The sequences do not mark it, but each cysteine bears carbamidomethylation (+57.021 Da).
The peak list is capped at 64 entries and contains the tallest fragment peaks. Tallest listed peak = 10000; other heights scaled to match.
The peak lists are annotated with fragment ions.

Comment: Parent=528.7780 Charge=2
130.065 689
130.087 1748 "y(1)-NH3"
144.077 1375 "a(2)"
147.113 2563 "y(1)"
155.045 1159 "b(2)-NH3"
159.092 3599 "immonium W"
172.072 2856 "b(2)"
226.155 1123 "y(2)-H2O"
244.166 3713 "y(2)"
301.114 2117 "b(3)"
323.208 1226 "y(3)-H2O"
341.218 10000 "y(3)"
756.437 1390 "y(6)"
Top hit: NGEWTKPPK - 99%
Elemental formula: C48H73N13O14; Calculated mass: 1055.5400 Da; Share of listed intensity explained: 98%; Residues the ladder does not order: N1-G2, W4-K6

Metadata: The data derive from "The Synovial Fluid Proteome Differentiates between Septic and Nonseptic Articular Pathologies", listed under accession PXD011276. The sample was sourced from Equus caballus. Sample conditions: material: synovial fluid; health: healthy; collection: post mortem, abattoir; extract: ProteoMiner low-abundance protein enrichment, on-bead tryptic digest. Enzymatic digestion was performed using trypsin. The instrument was Q Exactive.